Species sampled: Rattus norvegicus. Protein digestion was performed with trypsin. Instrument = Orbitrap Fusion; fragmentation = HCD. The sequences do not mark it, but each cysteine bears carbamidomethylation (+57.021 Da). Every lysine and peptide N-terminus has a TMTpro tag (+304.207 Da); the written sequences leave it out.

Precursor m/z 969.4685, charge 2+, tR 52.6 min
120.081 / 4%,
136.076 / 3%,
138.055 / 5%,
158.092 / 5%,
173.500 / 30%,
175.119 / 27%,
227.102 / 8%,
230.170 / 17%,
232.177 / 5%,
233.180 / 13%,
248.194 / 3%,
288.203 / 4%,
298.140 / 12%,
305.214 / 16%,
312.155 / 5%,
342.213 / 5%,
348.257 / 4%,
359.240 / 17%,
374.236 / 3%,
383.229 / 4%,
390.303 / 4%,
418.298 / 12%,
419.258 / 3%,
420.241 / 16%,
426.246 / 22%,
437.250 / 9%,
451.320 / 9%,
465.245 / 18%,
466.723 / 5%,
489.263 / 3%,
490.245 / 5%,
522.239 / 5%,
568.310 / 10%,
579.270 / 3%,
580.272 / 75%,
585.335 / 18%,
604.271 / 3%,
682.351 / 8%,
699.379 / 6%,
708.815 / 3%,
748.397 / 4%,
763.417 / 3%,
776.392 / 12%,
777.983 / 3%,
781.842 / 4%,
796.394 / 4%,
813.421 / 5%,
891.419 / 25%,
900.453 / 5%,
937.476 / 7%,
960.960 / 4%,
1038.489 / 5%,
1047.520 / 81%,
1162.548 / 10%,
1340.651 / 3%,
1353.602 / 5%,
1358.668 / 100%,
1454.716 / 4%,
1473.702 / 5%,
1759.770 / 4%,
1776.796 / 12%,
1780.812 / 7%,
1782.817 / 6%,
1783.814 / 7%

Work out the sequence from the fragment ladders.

Precursor record: m/z 969.4685 | charge 2+ | neutral mass 1936.922 Da.

The y ions, taken from the C-terminus, build up from water plus a proton (19.018):
y1 175.119: +156.101 = R
y2 288.203: +113.084 = L/I
y3 359.240: +71.037 = A
y5 585.335: +226.095 = a gap consistent with E + P
y6 699.379: +114.044 = N
y7 813.421: +114.042 = N
y8 900.453: +87.032 = S
y9 1047.520: +147.067 = F
y10 1162.548: +115.028 = D
y12 1358.668: +196.120 = a gap consistent with P + V
y13 1473.702: +115.034 = D
Between the last y ion and the whole peptide (MH+): 464.23 = C(+57.02) with the terminal +304.21

Reading the b ions from the N-terminus, with a proton (1.007) as the start:
b1 465.245: +464.238 = C(+57.02) with the terminal +304.21
b2 580.272: +115.027 = D
b4 776.392: +196.120 = a gap consistent with P + V
b5 891.419: +115.027 = D
b6 1038.489: +147.070 = F
b 1353.602: +315.113 = a gap consistent with E + W

That gives CD<196.120>DFSNN<226.095>ALR; these steps do not settle the rest. Read L as L or I.

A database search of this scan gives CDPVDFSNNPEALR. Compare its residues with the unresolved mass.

Gap 196.120 -> PV (196.121)
Gap 226.095 -> PE (226.095)
Total: 1936.927 Da calculated, 1936.922 Da from the precursor.

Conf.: 99%
Annotated peaks: F immonium at 120.081; y1-NH3 at 158.092; y1 at 175.119; PE internal at 227.102; y2 at 288.203; PEA internal at 298.140; whole tag at 305.214; DPV internal at 312.155; y3-NH3 at 342.213; y3 at 359.240; a1 at 437.250; b1 at 465.245; y5-NH3 at 568.310; b2 at 580.272; y5 at 585.335; y6-NH3 at 682.351; y6 at 699.379; a4 at 748.397; b4 at 776.392; y7-NH3 at 796.394; y7 at 813.421; b5 at 891.419; y8 at 900.453; precursor-NH3(2+) at 960.960; b6 at 1038.489; y9 at 1047.520; y10 at 1162.548; y12-H2O at 1340.651; b9 at 1353.602; y12 at 1358.668; y13 at 1473.702